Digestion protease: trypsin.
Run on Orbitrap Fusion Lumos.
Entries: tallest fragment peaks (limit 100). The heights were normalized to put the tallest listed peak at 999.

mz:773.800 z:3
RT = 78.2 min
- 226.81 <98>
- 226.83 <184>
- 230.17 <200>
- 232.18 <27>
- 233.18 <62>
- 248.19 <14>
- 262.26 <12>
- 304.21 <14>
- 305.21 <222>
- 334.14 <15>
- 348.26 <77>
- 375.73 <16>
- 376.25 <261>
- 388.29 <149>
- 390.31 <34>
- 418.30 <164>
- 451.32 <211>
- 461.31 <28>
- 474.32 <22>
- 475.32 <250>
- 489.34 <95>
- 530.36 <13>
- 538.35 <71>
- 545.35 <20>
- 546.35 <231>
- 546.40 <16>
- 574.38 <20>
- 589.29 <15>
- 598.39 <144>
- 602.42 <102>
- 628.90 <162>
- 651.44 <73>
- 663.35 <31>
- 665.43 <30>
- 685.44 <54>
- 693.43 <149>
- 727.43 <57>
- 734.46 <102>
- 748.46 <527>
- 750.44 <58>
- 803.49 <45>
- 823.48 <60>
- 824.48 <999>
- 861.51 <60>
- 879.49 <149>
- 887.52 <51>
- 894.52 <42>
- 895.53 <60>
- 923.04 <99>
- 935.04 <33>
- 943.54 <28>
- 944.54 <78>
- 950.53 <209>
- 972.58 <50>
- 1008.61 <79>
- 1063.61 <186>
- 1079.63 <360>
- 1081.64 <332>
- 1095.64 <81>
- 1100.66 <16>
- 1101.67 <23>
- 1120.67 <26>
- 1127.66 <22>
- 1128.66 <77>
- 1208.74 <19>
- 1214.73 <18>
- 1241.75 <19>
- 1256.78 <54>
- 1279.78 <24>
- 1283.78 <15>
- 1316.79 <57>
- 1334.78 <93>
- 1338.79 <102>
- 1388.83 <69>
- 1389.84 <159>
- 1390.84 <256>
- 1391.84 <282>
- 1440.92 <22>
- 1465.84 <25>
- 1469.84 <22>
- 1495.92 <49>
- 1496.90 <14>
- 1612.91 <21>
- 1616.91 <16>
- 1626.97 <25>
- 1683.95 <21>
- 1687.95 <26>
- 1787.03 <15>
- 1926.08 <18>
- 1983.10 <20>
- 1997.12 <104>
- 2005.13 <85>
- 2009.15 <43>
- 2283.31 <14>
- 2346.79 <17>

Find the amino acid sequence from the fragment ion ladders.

The neutral mass of the precursor (m/z 773.800, 3+) is 2318.378 Da.

Stepping through the y ions from the C-terminus, beginning from water plus a proton (19.018):
y1 451.32: +432.30 = K(+304.21)
y2 598.39: +147.07 = F
y3 727.43: +129.04 = E
y4 824.48: +97.05 = P
y5 1256.78: +432.30 = K(+304.21)
y7 1440.92: +184.14 = tentatively A + L/I, order unknown
y9 1626.97: +186.05 = tentatively A + D, or E + G, order unknown
MH+ - last y ion: 692.42 = residues not identified by this step

b series, N-terminal end first, starting from the mass of a proton (1.007):
b1 376.25: +375.24 = A with the terminal +304.21
b2 475.32: +99.07 = V
b3 546.35: +71.03 = A
b4 693.43: +147.08 = F
b5 750.44: +57.01 = G
b6 879.49: +129.05 = E
b7 950.53: +71.04 = A
b8 1063.61: +113.08 = L/I
b9 1495.92: +432.31 = K(+304.21)

matched_peptide = [+304.2071]-AVAFGEALK[+304.2071]PEFK[+304.2071]; calculated_mass = 2318.382 Da. The ladders do not distinguish L from I.

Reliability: near certain, 99%
Assigned peaks:
824.48 → y4
748.46 → b9++
376.25 → b1
475.32 → b2
546.35 → b3
305.21 → intact tag
451.32 → y1
950.53 → b7
1063.61 → b8
628.90 → y5++
693.43 → b4
879.49 → b6
598.39 → y2
923.04 → y11++
348.26 → a1
861.51 → b11++
750.44 → b5
727.43 → y3
1256.78 → y5
685.44 → y6++
887.52 → y10++
972.58 → y12++
1495.92 → b9
935.04 → b12++
665.43 → a4
1626.97 → y9
1440.92 → y7
334.14 → int. FGE
530.36 → int. K[+304.2071]P
Likely interfering peptide: [+304.2071]-IALYELSK[+304.2071] [z=2] - b2 489.34, y2 538.35, b3 602.42, y3 651.44, b5 894.52, y5 943.54, y7 1127.66